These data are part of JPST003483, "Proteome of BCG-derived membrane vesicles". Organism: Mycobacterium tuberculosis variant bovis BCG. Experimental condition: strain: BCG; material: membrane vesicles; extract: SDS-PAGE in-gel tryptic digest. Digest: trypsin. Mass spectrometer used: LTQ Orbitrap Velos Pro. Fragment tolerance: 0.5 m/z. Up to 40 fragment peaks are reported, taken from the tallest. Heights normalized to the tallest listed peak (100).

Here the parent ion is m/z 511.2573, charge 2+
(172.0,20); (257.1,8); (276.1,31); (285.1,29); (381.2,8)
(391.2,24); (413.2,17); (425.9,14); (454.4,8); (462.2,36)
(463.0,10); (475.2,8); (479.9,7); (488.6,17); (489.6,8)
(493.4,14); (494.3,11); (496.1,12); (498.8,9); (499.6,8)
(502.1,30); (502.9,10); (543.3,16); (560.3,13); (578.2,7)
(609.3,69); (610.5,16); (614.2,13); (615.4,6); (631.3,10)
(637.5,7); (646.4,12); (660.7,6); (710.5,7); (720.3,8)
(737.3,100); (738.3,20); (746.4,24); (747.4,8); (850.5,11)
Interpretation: [Carbamidomethyl]-GGIQFADTR
Probability correct: 0.90
Modifications: carbamidomethylation on the N-terminus; Molecular formula: C43H68N14O15; Precursor error: +1.2 ppm; Share of listed intensity explained: 70%; Bonds covered: 7 of 8; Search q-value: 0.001; Precursor neutral mass: 1020.500 Da
Fragment annotation: [(172.0, "b2"), (257.1, "a3"), (276.1, "y2"), (285.1, "b3"), (391.2, "y3"), (413.2, "b4"), (425.9, "y7^2"), (454.4, "y8^2"), (462.2, "y4"), (543.3, "b5-17"), (560.3, "b5"), (609.3, "y5"), (610.5, "y5 isotope"), (631.3, "b6"), (720.3, "y6-17"), (737.3, "y6"), (738.3, "y6 isotope"), (746.4, "b7"), (747.4, "b7 isotope"), (850.5, "y7")]